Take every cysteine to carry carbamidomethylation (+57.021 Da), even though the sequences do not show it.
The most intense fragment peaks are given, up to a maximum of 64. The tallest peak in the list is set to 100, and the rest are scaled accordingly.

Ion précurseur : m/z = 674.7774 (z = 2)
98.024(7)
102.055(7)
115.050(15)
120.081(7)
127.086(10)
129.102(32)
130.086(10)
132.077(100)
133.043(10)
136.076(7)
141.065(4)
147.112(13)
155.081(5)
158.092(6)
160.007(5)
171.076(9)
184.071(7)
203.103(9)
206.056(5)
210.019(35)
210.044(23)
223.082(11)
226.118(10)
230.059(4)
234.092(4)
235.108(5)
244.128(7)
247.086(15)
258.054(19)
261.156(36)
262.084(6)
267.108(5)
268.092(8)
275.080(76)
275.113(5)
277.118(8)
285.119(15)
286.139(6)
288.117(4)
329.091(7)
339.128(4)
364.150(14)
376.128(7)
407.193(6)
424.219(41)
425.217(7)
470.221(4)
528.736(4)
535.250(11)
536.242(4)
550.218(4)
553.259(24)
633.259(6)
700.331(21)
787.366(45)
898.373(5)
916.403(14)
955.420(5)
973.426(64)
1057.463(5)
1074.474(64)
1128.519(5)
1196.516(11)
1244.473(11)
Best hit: NCTGESFEYNK
Probability: 99%
Molecular formula: C56H81N15O22S; Cleavages seen: 9 of 10; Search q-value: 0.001; Species: Dictyostelium discoideum
Peak annotations:
- immonium E, 102.06
- immonium F, 120.08
- y1-H2O, 129.10
- y1-NH3, 130.09
- immonium C(cam), 133.04
- immonium Y, 136.08
- y1, 147.11
- CT-CO internal, 234.09
- SF internal, 235.11
- y2-NH3, 244.13
- a2, 247.09
- b2-NH3, 258.05
- y2, 261.16
- CT internal, 262.08
- b2, 275.08
- FE internal, 277.12
- TGE internal, 288.12
- ESF internal, 364.15
- b3, 376.13
- y3-NH3, 407.19
- y3, 424.22
- y9-H2O^2, 528.74
- y4-H2O, 535.25
- y4, 553.26
- y5, 700.33
- y6, 787.37
- y7, 916.40
- y8-H2O, 955.42
- y8, 973.43
- y9, 1074.47

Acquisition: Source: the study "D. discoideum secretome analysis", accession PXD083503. Taxonomy: Dictyostelium discoideum. The sample: material: culture supernatant (secretome); treatment: starvation; time: 6 h; medium: phosphate buffer-sorbitol with 100 µM CaCl2. Digestion protease: trypsin. Measured on Q Exactive.